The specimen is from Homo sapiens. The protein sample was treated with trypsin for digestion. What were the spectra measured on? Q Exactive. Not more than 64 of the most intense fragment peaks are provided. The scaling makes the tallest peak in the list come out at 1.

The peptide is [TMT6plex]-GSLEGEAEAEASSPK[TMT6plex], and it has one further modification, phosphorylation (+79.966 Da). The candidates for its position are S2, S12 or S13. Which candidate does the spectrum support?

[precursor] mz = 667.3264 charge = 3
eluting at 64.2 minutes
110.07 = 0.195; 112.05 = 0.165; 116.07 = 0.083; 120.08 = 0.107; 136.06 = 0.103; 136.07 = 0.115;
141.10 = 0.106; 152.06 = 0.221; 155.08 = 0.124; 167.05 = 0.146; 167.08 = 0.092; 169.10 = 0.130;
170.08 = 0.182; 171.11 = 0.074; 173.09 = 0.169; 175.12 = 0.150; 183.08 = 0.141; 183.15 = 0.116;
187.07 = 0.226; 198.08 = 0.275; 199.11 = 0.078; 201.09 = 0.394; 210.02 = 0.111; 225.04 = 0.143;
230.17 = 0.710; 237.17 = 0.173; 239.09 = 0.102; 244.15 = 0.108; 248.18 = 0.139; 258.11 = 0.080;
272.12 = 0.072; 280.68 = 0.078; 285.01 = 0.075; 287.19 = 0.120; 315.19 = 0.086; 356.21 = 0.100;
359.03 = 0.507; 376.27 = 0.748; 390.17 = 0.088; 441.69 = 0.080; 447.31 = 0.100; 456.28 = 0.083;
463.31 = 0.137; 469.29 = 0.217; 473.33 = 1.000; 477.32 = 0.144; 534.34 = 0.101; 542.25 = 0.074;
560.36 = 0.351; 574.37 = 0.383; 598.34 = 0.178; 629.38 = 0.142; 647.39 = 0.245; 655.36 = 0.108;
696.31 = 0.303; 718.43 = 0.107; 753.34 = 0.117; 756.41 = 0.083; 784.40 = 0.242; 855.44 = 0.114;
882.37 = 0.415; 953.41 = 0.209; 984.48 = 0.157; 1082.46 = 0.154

y4 at 647.39, b4 at 696.31 and b6 at 882.37 can be explained by S2 but not by S12. There is a fit between y3 at 560.36, b4 at 696.31 and b6 at 882.37 and S2, and none between y3 at 560.36, b4 at 696.31 and b6 at 882.37 and S13. site: S2 | peptide: [TMT6plex]-GS[Phospho]LEGEAEAEASSPK[TMT6plex].

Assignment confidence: secure
Annotated peaks: 173.09: internal-EA-CO, 183.08: internal-EA-H2O, 187.07: internal-EG, 201.09: internal-EA, 230.17: tag ion, 237.17: y2²⁺, 258.11: internal-GEA, 272.12: internal-AEA, 280.68: y3²⁺, 287.19: b1, 315.19: y4-H2O²⁺, 356.21: b2-H3PO4, 376.27: y1, 469.29: b3-H3PO4, 473.33: y2, 560.36: y3, 598.34: b4-H3PO4, 629.38: y4-H2O, 647.39: y4, 655.36: b5-H3PO4, 696.31: b4, 718.43: y5, 753.34: b5, 784.40: b6-H3PO4, 855.44: b7-H3PO4, 882.37: b6, 953.41: b7, 984.48: b8-H3PO4, 1082.46: b8